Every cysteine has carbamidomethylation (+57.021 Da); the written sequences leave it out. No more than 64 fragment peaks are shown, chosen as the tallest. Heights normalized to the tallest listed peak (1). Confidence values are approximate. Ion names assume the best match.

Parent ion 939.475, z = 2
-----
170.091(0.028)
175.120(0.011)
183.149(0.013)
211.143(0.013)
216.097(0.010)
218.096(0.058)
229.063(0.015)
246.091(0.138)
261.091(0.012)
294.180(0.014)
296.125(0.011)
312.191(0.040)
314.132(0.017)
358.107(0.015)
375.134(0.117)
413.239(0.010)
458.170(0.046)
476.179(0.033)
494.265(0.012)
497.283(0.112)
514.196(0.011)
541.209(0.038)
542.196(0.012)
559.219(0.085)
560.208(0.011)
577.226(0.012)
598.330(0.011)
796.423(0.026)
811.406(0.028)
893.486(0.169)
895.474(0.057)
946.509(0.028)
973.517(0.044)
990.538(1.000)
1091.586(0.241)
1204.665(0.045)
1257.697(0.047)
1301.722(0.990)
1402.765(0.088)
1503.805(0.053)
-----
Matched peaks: 175.120 [y1 +R], 497.283 [y5], 598.330 [y6 +T], 796.423 [y8 +PT], 893.486 [y9 +P], 990.538 [y10 +P], 1091.586 [y11 +T], 1204.665 [y12 +I], 1301.722 [y13 +P], 1402.765 [y14 +T], 1503.805 [y15 +T], 246.091 [b2 +NM], 375.134 [b3 +E], 476.179 [b4 +T], 577.226 [b5 +T], 973.517 [y10-NH3], 229.063 [b2-NH3], 358.107 [b3-NH3], 458.170 [b4-H2O], 559.219 [b5-H2O], 560.208 [b5-NH3], 218.096 [a2], 183.149 [PI-CO internal], 211.143 [PI internal], 261.091 [ME internal], 294.180 [TPI-H2O internal], 312.191 [TPI internal], 413.239 [TTPI internal]
Best match: NMETTPITPPPTTPPGAR
Conf.: near certain
Could also be: none
Modified residues: none | Calculated monoisotopic mass: 1876.9353 Da | Matched intensity: 92% | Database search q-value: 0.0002 | Taxon: Trichoplusia ni

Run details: Organisms in this study: Spodoptera frugiperda and Trichoplusia ni. Experimental condition: strain: High Five; material: cells; extract: tryptic peptides, high pH reversed-phase prefractionated; method: MaxQuant Andromeda peak list, HCD FTMS. Digest: trypsin. Processing: isotope clusters collapsed and converted to charge 1; other peaks left as measured.